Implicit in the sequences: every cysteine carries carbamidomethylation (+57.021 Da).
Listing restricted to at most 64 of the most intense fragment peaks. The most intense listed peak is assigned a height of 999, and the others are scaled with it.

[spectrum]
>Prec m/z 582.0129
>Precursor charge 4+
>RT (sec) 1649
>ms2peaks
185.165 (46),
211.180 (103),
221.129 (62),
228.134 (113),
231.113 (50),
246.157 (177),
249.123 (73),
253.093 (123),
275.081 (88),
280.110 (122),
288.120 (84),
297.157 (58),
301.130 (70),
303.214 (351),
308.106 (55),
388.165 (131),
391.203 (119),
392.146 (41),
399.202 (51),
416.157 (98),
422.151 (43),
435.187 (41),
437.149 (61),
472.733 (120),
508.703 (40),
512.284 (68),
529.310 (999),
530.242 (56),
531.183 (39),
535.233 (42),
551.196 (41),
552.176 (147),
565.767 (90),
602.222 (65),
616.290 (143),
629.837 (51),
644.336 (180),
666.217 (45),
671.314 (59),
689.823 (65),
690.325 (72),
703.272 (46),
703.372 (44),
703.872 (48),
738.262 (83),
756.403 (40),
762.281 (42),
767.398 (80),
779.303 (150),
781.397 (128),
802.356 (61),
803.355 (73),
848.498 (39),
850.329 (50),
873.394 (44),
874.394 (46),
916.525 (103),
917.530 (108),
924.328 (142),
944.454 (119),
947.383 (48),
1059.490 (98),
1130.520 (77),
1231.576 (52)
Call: INCFEDPAFTADYHDPEKR
Certainty: high
Runners-up: none
PTMs: only the fixed ones
Intensity explained: 73%
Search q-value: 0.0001
Order not shown by the fragments: I1-N2, E5-D6, P7-A8, P16-E17, K18-R19
What each peak is: 221.129 int FT-CO | 228.134 b2 | 231.113 int FT-H2O | 249.123 int FT | 253.093 int HD | 275.081 int NC | 280.110 int CF-CO | 288.120 int TAD | 301.130 int YH | 303.214 y2 | 308.106 int CF | 388.165 b3 | 391.203 y6²⁺ | 392.146 int FED | 416.157 int DYH | 422.151 int NCF | 435.187 int FTAD | 437.149 int CFE | 472.733 y7²⁺ | 512.284 y4-NH3 | 529.310 y4 | 530.242 y8²⁺ | 531.183 int DYHD | 535.233 b4 | 551.196 int NCFE | 552.176 int CFED | 565.767 y9²⁺ | 616.290 y10²⁺ | 644.336 y5 | 689.823 y11²⁺ | 690.325 y11²⁺ iso1 | 762.281 b6-NH3 | 779.303 b6 | 781.397 y6 | 944.454 y7 | 947.383 b8 | 1059.490 y8 | 1130.520 y9 | 1231.576 y10

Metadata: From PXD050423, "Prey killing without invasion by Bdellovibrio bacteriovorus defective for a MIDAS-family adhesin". Proteomics of empty E. coli prey bdelloplasts left after predation by a Bdellovibrio bacteriovorus mutant lacking the MIDAS adhesin gene bd0875. The aim was to show that predator proteins secreted during failed invasion remain in the dead prey. A single enriched sample was analysed. Sample details: organism: Escherichia coli prey with Bdellovibrio bacteriovorus predator; strain: B. bacteriovorus HD100 Δbd0875 on E. coli S17-1; material: empty bdelloplasts enriched by Percoll gradient; genotype: predator deletion of bd0875 (MIDAS adhesin). Cleavage enzyme: trypsin. Spectra were recorded on Q Exactive using HCD fragmentation.